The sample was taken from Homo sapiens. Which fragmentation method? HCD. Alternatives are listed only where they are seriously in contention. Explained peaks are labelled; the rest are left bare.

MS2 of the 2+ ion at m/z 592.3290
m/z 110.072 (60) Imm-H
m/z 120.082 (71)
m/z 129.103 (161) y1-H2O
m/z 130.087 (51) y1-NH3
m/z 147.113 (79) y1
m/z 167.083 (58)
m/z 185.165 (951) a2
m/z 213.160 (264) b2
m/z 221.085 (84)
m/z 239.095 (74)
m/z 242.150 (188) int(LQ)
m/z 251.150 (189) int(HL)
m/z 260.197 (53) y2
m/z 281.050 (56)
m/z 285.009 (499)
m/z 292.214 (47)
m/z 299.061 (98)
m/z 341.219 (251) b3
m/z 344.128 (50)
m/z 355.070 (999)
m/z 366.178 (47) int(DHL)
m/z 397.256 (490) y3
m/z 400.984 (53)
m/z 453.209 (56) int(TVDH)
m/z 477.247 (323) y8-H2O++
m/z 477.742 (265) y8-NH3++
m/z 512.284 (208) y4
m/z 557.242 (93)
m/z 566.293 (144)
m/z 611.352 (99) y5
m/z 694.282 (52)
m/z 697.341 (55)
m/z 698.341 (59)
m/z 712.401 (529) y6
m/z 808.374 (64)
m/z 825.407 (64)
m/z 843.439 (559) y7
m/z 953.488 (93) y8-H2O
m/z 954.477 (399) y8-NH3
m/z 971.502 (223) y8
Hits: {"VLQMTVDHLK": 0.99}
PTMs: none
Bond coverage: 8 of 9
Organism: Homo sapiens